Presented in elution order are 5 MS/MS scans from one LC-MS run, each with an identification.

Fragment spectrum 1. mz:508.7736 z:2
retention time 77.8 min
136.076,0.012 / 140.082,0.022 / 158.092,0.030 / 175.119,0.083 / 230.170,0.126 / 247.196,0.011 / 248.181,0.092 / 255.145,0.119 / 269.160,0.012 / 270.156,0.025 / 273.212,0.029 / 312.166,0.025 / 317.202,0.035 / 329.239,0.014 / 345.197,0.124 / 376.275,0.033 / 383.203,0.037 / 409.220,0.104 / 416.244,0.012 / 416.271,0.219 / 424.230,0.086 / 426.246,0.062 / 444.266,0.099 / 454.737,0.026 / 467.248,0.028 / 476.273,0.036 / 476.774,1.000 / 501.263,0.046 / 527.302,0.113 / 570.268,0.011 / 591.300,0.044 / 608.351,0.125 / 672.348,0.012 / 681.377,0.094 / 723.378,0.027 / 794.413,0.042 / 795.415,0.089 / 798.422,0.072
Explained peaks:
175.12: y1
426.25: y4
672.35: y6
345.20: b1
444.27: b2
591.30: b3
158.09: y1-NH3
255.15: y2-NH3
312.17: y3-NH3
409.22: y4-NH3
608.35: y6-CH4SO
527.30: b3-CH4SO
681.38: b5-CH4SO
317.20: a1
416.27: a2
476.77: p-CH4SO++
230.17: whole tag
Best candidate: [+229.1629]-DVM[+15.9949]PGPR - 0.95

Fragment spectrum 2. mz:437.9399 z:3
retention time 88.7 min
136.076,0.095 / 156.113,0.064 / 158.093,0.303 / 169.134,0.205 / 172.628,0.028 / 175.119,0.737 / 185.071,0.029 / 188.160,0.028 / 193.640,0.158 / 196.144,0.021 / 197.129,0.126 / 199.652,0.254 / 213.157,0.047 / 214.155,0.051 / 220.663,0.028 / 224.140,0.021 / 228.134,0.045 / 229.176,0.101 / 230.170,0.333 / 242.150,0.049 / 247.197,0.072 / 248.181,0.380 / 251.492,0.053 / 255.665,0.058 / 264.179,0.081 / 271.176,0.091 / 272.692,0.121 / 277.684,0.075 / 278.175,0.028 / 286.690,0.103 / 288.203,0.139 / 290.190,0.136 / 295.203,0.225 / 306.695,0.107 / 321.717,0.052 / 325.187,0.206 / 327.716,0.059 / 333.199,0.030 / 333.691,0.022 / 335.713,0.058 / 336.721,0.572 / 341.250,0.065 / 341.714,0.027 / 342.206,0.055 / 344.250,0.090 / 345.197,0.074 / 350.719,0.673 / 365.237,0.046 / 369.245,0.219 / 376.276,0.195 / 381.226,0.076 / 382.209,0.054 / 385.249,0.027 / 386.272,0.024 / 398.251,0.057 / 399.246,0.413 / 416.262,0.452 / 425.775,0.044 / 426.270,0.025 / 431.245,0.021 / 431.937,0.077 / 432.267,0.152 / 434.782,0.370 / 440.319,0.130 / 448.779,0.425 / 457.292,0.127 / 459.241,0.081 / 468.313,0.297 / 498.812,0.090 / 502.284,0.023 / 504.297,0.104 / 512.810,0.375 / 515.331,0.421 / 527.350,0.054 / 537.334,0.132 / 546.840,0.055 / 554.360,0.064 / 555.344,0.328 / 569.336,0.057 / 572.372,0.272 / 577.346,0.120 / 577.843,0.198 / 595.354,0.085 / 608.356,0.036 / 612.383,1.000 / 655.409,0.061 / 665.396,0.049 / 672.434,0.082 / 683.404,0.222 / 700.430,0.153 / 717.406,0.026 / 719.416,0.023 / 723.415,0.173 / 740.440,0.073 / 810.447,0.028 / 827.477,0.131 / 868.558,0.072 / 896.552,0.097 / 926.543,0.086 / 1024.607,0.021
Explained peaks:
175.12: y1
288.20: y2
416.26: y3
515.33: y4
612.38: y5
306.70: y5++
740.44: y6
827.48: y7
926.54: y8
386.27: b1
193.64: b1++
572.37: b3
286.69: b3++
700.43: b4
350.72: b4++
399.25: b5++
896.55: b6
448.78: b6++
1024.61: b7
512.81: b7++
158.09: y1-NH3
271.18: y2-NH3
398.25: y3-H2O
595.35: y5-NH3
723.42: y6-NH3
810.45: y7-NH3
468.31: b2-NH3
554.36: b3-H2O
555.34: b3-NH3
277.68: b3-H2O++
278.18: b3-NH3++
683.40: b4-NH3
341.71: b4-H2O++
342.21: b4-NH3++
504.30: b7-NH3++
672.43: a4
868.56: a6
431.94: p-H2O+++
432.27: p-NH3+++
169.13: PV-CO internal
197.13: PV internal
214.16: QL-CO internal
228.13: VQ internal
242.15: QL internal
325.19: QPV internal
230.17: whole tag
Best candidate: [+229.1629]-RVSQPVQLR - 0.99

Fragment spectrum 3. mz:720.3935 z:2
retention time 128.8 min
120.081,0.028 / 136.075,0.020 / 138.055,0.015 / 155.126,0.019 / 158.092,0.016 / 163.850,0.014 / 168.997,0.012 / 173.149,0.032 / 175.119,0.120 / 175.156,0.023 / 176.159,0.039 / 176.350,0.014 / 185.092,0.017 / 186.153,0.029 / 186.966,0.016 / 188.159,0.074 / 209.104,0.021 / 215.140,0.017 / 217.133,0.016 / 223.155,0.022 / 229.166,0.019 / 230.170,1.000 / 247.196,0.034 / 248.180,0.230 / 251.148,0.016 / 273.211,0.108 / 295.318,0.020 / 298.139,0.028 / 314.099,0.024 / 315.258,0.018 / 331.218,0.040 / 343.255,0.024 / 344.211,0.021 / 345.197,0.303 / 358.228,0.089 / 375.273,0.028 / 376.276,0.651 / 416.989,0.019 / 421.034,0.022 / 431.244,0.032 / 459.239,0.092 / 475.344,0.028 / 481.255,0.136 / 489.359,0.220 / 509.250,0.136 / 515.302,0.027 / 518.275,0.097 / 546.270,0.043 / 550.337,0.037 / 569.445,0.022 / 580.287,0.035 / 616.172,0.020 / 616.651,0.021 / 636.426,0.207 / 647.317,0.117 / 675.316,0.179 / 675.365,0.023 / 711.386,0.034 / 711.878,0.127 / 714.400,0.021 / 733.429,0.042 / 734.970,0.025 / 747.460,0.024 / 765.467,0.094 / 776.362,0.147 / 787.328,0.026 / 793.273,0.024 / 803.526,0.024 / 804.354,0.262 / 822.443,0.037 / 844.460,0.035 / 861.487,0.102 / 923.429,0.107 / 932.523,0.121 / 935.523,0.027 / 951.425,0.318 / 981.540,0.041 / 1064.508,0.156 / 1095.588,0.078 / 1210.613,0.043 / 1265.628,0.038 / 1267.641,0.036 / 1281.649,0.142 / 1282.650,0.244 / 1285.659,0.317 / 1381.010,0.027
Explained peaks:
376.28: y1
489.36: y2
636.43: y3
765.47: y4
981.54: y6
1095.59: y7
345.20: b1
459.24: b2
546.27: b3
675.32: b4
804.35: b5
951.43: b6
1064.51: b7
747.46: y4-H2O
787.33: b5-NH3
431.24: a2
518.28: a3
647.32: a4
776.36: a5
923.43: a6
711.39: p-H2O++
711.88: p-NH3++
120.08: imm F
230.17: whole tag
Best candidate: [+229.1629]-DNSEEFLK[+229.1629] - 0.99

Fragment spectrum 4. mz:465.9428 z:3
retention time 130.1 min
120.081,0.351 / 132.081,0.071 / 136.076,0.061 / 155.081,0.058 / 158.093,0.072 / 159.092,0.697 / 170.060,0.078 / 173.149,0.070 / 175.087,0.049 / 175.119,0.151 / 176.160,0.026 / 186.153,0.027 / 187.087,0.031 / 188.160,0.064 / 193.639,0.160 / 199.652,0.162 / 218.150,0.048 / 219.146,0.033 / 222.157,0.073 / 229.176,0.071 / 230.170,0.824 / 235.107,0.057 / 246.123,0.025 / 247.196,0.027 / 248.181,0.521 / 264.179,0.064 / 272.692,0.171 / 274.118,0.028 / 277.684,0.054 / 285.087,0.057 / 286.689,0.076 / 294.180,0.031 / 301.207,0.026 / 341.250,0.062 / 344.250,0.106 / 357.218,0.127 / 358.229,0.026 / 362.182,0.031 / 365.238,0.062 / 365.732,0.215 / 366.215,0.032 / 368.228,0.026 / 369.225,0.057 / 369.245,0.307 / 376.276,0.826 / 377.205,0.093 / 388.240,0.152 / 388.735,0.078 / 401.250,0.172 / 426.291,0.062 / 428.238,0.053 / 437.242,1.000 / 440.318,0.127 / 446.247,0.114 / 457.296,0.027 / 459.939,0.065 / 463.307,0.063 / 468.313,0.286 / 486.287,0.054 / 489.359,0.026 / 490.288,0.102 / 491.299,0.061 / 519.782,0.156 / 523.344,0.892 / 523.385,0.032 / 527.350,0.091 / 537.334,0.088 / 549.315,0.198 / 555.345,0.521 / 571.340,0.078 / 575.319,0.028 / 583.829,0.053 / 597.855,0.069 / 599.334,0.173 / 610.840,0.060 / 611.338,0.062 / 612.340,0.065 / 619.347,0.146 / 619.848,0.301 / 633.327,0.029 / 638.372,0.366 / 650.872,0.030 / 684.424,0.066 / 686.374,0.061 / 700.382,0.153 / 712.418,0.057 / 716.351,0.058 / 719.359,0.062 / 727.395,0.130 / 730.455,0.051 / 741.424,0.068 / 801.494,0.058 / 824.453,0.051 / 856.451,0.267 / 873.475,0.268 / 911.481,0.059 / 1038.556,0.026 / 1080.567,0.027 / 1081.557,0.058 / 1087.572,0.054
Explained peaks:
376.28: y1
523.34: y2
638.37: y3
824.45: y4
911.48: y5
193.64: b1++
286.69: b3++
873.48: b5
437.24: b5++
468.31: b2-NH3
555.35: b3-NH3
277.68: b3-H2O++
741.42: b4-NH3
856.45: b5-NH3
428.24: b5-H2O++
459.94: p-H2O+++
246.12: SW-CO internal
274.12: SW internal
120.08: imm F
159.09: imm W
230.17: whole tag
Best candidate: [+229.1629]-RVSWDFK[+229.1629] - 0.99
Looks chimeric with: [+229.1629]-TGPNLHGLFGR [z=3] - y1 175.12, b2 388.24, y5 549.32, b4 599.33, y6 686.37, b5 712.42

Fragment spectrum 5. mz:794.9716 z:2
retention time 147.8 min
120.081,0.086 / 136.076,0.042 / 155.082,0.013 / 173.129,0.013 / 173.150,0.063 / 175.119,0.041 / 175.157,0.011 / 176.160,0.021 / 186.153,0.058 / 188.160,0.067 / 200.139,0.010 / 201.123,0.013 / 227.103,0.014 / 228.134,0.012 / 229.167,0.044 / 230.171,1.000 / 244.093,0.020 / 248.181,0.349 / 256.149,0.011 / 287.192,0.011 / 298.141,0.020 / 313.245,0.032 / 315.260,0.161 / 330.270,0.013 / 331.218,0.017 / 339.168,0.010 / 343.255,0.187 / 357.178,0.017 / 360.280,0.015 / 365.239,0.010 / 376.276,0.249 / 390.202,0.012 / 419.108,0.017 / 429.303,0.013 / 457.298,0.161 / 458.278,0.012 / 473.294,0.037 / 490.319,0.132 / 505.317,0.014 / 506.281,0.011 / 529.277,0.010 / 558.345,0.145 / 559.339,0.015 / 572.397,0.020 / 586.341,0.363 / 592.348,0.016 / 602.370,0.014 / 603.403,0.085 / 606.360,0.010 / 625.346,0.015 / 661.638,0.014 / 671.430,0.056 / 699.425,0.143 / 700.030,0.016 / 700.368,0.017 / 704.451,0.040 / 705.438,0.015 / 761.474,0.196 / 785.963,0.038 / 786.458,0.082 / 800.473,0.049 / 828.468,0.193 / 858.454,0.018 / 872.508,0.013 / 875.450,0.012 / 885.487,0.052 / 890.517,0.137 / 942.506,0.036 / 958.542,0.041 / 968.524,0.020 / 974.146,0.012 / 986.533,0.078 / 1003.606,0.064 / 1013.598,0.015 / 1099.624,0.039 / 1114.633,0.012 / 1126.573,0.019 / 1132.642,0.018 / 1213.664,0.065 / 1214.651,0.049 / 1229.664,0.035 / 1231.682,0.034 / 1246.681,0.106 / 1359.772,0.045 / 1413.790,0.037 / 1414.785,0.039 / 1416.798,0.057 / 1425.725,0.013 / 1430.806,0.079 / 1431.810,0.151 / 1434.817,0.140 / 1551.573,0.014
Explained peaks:
376.28: y1
490.32: y2
603.40: y3
704.45: y4
761.47: y5
890.52: y6
1003.61: y7
1132.64: y8
1246.68: y9
343.26: b1
457.30: b2
586.34: b3
699.43: b4
828.47: b5
885.49: b6
986.53: b7
1099.62: b8
1213.66: b9
473.29: y2-NH3
872.51: y6-H2O
1114.63: y8-H2O
1229.66: y9-NH3
968.52: b7-H2O
315.26: a1
429.30: a2
558.35: a3
671.43: a4
800.47: a5
958.54: a7
785.96: p-H2O++
786.46: p-NH3++
200.14: LN-CO internal
228.13: LN internal
244.09: NE internal
339.17: NEI-H2O internal
357.18: NEI internal
230.17: whole tag
Best candidate: [+229.1629]-LNEIEGTLNK[+229.1629] - 0.99

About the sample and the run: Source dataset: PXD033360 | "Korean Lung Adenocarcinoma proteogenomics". This sample is of Homo sapiens origin. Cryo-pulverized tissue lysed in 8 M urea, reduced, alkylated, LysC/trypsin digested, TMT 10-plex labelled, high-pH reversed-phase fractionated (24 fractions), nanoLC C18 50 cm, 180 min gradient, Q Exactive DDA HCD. Recorded for this sample: material: lung tissue; clinical group: never-smoker lung adenocarcinoma without EGFR or ALK alteration; extract: tryptic peptides, high-pH reversed-phase fraction, global proteome; fraction: 19. The protease here was trypsin. Acquired on Q Exactive with HCD.